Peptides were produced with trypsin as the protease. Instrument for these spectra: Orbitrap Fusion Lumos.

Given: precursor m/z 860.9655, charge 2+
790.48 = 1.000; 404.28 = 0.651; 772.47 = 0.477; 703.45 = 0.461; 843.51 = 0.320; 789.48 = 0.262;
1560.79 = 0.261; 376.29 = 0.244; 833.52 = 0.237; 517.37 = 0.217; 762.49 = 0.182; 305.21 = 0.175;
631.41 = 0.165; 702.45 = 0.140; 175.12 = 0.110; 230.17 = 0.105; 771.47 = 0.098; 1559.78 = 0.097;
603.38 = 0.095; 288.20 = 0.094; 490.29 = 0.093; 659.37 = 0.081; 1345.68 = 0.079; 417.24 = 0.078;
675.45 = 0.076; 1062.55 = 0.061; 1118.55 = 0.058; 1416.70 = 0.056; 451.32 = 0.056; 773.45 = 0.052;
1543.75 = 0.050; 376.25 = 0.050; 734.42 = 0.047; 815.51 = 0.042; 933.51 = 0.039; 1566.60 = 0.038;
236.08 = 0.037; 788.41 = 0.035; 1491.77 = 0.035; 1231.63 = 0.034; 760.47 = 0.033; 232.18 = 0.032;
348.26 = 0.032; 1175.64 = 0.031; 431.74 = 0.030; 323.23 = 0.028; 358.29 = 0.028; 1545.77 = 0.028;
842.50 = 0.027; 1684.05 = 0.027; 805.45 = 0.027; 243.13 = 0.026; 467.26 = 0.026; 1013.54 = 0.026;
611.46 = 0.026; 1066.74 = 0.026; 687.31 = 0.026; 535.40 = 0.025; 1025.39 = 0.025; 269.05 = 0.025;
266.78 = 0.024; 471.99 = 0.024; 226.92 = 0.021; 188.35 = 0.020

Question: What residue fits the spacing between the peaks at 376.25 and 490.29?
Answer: The spacing comes out at 114.04. That corresponds to asparagine (N), residue mass 114.04.

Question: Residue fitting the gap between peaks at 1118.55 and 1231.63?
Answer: The gap equals 113.08 and corresponds to leucine or isoleucine (L/I), which has a residue mass of 113.08.

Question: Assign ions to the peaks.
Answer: 175.12 [y1], 288.20 [y2], 417.24 [y3], 659.37 [y5], 788.41 [y6], 1118.55 [y9], 1231.63 [y10], 1345.68 [y11], 376.25 [b1], 490.29 [b2], 603.38 [b3], 734.42 [b4], 933.51 [b6], 1062.55 [b7], 1175.64 [b8], 1416.70 [b10-NH3], 348.26 [a1], 305.21 [cleaved tag]

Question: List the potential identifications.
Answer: (+304.21)-ANLMQAEIEELR
Confidence in the match: 0.99

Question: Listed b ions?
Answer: b1, b2, b3, b4, b6, b7 and b8.

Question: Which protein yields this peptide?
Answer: Myosin-4 (Myh4, Q5SX39), residues 1682 to 1693.

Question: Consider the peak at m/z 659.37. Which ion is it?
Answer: m/z 659.37, ion y5, the last 5 residues (IEELR), charge 1+.